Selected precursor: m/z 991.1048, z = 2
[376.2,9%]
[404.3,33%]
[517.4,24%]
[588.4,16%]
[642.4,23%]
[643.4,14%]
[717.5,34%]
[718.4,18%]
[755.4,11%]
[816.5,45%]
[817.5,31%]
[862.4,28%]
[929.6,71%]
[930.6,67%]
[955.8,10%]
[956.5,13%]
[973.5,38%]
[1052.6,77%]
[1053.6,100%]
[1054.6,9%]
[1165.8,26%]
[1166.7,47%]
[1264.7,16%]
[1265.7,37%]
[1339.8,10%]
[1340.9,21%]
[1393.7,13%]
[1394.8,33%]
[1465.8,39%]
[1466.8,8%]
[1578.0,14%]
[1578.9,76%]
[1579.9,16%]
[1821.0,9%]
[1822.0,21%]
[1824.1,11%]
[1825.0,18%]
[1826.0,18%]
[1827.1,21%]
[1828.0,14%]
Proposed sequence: (+304.21)-VLAEVLPSLLPAGLER
Confidence: confident
Chemical formula: C85[13C]7H158N20[15N]2O25
Error: +0.3 ppm
Explained intensity: 42%
Backbone bonds with an ion: 9 of 15
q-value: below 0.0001
Neutral mass: 1980.195 Da
Order not fixed by the main ion series: S8-L9, P11-R16
Assigned peaks: 642.4 is y6+ | 755.4 is y7+ +L | 955.8 is y9+ +SL | 1052.6 is y10+ +P | 1165.8 is y11+ +L | 1264.7 is y12+ +V | 1393.7 is y13+ +E | 1578.0 is y15+ +LA | 404.3 is b1+ +(+304.21)-V | 517.4 is b2+ +L | 588.4 is b3+ +A | 717.5 is b4+ +E | 816.5 is b5+ +V | 929.6 is b6+ +L | 1339.8 is b10+ | 376.2 is a1+ | 718.4 is b4+ iso1 | 817.5 is b5+ iso1

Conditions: Biological source: Streptomyces formicae. Sample conditions: material: whole-cell biomass; medium: SFM agar; time: 5 days growth. Proteolytic enzyme: trypsin. Instrument: Orbitrap Eclipse, CID. Fragment tolerance: 0.5 m/z.